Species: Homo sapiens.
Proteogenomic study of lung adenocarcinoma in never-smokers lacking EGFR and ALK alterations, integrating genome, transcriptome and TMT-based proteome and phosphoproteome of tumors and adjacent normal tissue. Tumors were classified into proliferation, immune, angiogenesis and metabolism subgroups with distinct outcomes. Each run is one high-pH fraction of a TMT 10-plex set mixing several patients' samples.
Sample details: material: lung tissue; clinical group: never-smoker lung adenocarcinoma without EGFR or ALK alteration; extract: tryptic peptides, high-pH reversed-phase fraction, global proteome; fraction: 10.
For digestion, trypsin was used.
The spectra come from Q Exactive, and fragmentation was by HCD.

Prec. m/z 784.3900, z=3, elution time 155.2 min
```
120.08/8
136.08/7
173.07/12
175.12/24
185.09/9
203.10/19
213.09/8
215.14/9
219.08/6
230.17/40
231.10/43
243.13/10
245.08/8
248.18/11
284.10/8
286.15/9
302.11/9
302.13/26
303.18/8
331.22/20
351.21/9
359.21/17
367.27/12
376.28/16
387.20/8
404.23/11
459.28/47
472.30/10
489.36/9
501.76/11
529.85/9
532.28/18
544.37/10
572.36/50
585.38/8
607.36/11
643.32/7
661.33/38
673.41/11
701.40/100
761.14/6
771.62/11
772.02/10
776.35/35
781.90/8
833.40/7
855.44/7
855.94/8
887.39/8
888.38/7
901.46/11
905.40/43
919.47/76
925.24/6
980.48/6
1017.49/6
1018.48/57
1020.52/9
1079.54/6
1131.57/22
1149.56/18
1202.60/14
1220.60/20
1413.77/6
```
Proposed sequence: (tmt)-TQLEW(diox)TEAILEDEQTQR
Confidence: probable
Could also be: none in contention
Theoretical neutral mass: 2350.1491 Da
Mass error: -0.4 ppm
Intensity explained: 75%
Bond coverage: 16 of 16
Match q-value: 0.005
Observed mass: 2350.148 Da
Residues whose order the peaks leave open: none
Assigned peaks:
m/z 175.12: y_1
m/z 203.10: internal-TE-28
m/z 213.09: internal-TE-18
m/z 215.14: internal-LE-28
m/z 230.17: cleaved tag
m/z 231.10: internal-TE
m/z 243.13: internal-LE
m/z 245.08: internal-ED
m/z 286.15: y_2-17
m/z 302.13: internal-TEA
m/z 303.18: y_2
m/z 331.22: b_1
m/z 387.20: y_3-17
m/z 404.23: y_3
m/z 459.28: b_2
m/z 532.28: y_4
m/z 544.37: a_3
m/z 572.36: b_3
m/z 643.32: y_5-18
m/z 661.33: y_5
m/z 673.41: a_4
m/z 701.40: b_4
m/z 776.35: y_6
m/z 887.39: y_7-18
m/z 901.46: b_5-18
m/z 905.40: y_7
m/z 919.47: b_5
m/z 1018.48: y_8
m/z 1020.52: b_6
m/z 1131.57: y_9
m/z 1149.56: b_7
m/z 1202.60: y_10
m/z 1220.60: b_8